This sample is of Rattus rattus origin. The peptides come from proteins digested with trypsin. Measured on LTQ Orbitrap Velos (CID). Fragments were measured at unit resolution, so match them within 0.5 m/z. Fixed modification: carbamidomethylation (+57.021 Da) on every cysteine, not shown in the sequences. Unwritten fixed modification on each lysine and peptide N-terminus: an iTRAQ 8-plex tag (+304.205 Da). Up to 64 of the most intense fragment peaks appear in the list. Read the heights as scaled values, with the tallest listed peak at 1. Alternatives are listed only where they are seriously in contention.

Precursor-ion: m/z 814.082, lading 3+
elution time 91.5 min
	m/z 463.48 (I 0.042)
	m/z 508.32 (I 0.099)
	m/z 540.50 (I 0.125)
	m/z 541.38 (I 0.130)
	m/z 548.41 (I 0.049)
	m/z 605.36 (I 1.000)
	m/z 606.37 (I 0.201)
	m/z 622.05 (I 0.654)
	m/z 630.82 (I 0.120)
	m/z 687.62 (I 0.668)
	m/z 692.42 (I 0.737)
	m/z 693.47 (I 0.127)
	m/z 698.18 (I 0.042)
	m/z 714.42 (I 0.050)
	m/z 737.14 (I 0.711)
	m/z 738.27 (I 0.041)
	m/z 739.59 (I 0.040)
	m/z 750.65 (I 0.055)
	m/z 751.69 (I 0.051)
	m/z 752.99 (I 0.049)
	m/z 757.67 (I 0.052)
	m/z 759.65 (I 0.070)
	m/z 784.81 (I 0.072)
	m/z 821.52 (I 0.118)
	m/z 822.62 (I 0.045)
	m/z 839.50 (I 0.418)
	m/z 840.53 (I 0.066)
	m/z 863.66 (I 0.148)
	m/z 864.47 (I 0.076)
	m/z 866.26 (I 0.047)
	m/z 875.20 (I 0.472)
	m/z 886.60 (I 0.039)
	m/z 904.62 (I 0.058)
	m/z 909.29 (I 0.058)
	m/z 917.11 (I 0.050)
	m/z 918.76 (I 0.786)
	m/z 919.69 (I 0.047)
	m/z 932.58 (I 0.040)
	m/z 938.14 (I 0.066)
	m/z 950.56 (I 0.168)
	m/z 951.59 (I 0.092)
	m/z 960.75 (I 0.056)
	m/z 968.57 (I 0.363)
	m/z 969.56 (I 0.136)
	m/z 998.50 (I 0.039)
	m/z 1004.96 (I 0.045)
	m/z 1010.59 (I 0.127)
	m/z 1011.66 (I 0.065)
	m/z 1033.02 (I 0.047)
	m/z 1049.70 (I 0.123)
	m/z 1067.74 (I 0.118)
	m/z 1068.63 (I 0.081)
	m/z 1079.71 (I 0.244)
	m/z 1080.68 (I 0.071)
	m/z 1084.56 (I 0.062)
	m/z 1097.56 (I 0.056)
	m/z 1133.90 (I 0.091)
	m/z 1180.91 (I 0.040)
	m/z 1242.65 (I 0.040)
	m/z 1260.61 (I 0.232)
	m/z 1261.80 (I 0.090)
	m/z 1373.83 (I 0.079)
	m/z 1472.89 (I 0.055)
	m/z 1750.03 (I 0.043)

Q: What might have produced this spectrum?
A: SAATDIFSYLVEFSPSM(+15.99)VR
ID confidence: 99%

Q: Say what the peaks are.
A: 508.32 y4, 605.36 y5, 692.42 y6, 839.50 y7, 968.57 y8, 1067.74 y9, 463.48 b2, 863.66 b6, 1097.56 b8, 1260.61 b9, 630.82 b9++, 1373.83 b10, 687.62 b10++, 1472.89 b11, 737.14 b11++, 875.20 b13++, 918.76 b14++, 1133.90 b18++, 821.52 y7-H2O, 950.56 y8-H2O, 1079.71 b8-H2O, 1242.65 b9-H2O, 622.05 b9-H2O++, 1010.59 b7 or b16++, 606.37 y5 isotope, 693.47 y6 isotope, 822.62 y7-H2O isotope, 840.53 y7 isotope, 864.47 b6 isotope, 951.59 y8-H2O isotope, 969.56 y8 isotope, 1068.63 y9 isotope, 1080.68 b8-H2O isotope, 1261.80 b9 isotope

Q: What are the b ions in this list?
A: b2, b6, b8, b9, b10, b11, b13, b14 and b18.

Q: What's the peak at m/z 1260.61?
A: The annotation at m/z 1260.61 is b9, which stands for the first 9 residues (SAATDIFSY), charge 1+.